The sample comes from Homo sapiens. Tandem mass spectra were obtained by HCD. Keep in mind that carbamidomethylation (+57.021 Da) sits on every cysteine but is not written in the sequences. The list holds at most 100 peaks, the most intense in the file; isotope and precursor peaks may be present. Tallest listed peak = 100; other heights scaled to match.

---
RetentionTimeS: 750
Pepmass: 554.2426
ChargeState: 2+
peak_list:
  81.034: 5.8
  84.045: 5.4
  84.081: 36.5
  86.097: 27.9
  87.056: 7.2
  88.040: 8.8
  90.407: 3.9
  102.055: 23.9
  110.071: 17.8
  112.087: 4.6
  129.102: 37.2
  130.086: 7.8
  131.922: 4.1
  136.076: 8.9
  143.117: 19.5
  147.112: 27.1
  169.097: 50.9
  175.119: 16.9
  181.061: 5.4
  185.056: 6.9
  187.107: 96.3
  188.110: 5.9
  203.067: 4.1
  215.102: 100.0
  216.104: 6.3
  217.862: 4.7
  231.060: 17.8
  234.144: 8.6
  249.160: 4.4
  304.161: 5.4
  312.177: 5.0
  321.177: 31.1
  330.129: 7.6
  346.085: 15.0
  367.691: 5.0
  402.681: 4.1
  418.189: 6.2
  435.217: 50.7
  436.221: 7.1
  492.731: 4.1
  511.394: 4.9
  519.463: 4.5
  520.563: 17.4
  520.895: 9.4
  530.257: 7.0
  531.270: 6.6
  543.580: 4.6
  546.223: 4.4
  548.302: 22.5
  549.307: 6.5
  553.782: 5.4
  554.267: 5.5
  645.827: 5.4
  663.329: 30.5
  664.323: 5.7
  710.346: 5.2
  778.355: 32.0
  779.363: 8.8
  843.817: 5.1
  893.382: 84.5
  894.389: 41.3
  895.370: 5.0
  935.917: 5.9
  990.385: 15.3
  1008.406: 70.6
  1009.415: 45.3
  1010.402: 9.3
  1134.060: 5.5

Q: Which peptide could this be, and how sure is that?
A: VDDDDINSSK (near certain)

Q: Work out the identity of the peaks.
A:
ion	m/z
K-NH3 immonium	84.081
L/I immonium	86.097
N immonium	87.056
D immonium	88.040
y1-H2O	129.102
y1-NH3	130.086
y1	147.112
a2	187.107
a2 M+1	188.110
int. DD-CO	203.067
b2	215.102
b2 M+1	216.104
int. DD	231.060
y2	234.144
y3	321.177
b3	330.129
int. DDD	346.085
y4-NH3	418.189
y4	435.217
y4 M+1	436.221
y5-NH3	531.270
y5	548.302
y5 M+1	549.307
y6	663.329
y7	778.355
y7 M+1	779.363
y8	893.382
y8 M+1	894.389
y9	1008.406
y9 M+1	1009.415

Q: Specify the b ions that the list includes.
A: b2 and b3.

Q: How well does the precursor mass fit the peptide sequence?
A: Calculated m/z: 554.2437; error: -1.9 ppm.

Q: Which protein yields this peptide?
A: Anillin (ANLN, Q9NQW6), residues 554 to 563.

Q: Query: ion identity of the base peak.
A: mz=215.102; ion=b2; description=the first 2 residues (VD), charge 1+